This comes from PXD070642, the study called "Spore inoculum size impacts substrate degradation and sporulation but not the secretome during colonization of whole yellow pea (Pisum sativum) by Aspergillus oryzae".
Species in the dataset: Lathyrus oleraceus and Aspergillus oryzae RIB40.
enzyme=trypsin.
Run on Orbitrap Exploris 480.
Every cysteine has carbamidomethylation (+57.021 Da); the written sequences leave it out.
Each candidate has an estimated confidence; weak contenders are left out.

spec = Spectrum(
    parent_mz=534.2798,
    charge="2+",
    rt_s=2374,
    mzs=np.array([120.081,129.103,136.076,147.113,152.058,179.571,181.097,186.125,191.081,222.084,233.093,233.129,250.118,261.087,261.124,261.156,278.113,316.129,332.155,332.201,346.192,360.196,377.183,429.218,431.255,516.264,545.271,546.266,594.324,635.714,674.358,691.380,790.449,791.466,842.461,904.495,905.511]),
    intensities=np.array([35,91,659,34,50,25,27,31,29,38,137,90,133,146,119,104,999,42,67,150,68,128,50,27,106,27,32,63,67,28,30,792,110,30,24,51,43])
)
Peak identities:
  129.103 y1-H2O
  136.076 imm. Y
  147.113 y1
  233.129 int. PY-CO
  250.118 a2
  261.087 b2-NH3
  261.124 int. PY
  261.156 y2
  278.113 b2
  346.192 y6++
  360.196 int. VPY
  377.183 b3
  431.255 y4
  545.271 int. PYVAN
  594.324 y5
  674.358 y6-NH3
  691.380 y6
  790.449 y7
  904.495 y8
Peptide call: YNVPYVANK (very strong)
Molecular formula: C50H74N12O14; Theoretical neutral mass: 1066.5447 Da; Matched intensity: 81%; From protein: D-xylose reductase [NAD(P)H] (AO090023000264, Q2UHY1); Species: Aspergillus oryzae; Measured neutral mass: 1066.545 Da; Stretches of unproven order: V6-A7